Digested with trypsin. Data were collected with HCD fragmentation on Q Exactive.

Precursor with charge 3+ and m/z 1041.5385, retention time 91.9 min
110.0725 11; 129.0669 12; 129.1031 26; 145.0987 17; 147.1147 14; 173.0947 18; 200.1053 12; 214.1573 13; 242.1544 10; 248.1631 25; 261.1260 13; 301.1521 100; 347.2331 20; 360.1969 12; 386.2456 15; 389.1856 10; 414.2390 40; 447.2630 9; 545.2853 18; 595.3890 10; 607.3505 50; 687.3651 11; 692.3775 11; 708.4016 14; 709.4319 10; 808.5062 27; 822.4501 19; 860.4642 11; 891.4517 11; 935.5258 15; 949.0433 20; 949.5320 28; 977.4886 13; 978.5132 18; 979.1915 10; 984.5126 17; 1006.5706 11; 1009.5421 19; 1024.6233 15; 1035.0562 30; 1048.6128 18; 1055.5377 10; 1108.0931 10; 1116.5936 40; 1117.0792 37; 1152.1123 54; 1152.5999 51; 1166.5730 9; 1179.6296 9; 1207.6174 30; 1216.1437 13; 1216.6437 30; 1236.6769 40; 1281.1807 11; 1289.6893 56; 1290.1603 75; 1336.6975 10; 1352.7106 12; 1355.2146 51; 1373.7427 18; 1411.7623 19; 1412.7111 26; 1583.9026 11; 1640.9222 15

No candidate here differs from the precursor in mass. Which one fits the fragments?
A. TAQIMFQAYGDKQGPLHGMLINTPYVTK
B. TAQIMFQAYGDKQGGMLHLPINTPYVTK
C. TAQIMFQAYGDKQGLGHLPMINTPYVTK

The answer is A, TAQIMFQAYGDKQGPLHGMLINTPYVTK. Ion types: b and y; matched: 20 for A, 16 for B and 16 for C.

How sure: firm, 99%
Identified fragments: 110.07 imm H; 129.10 y1-H2O; 145.10 a2; 147.11 y1; 173.09 b2; 200.11 internal-AQ; 214.16 internal-QI-CO; 242.15 internal-QI; 248.16 y2; 261.13 internal-PY; 301.15 b3; 347.23 y3; 360.20 internal-PYV; 386.25 a4; 414.24 b4; 545.29 b5; 607.35 y5; 687.37 y12^2+; 708.40 y6; 822.45 y7; 891.45 b8; 935.53 y8; 949.04 y17^2+; 1035.06 y19^2+; 1048.61 y9; 1108.09 y20-NH3^2+; 1116.59 y20^2+; 1152.11 y21^2+; 1207.62 y22-NH3^2+; 1216.14 y22^2+; 1216.64 y22^2+ isotope; 1236.68 y11; 1281.18 y23-NH3^2+; 1289.69 y23^2+; 1355.21 y24^2+; 1373.74 y12; 1411.76 y25^2+; 1583.90 y14; 1640.92 y15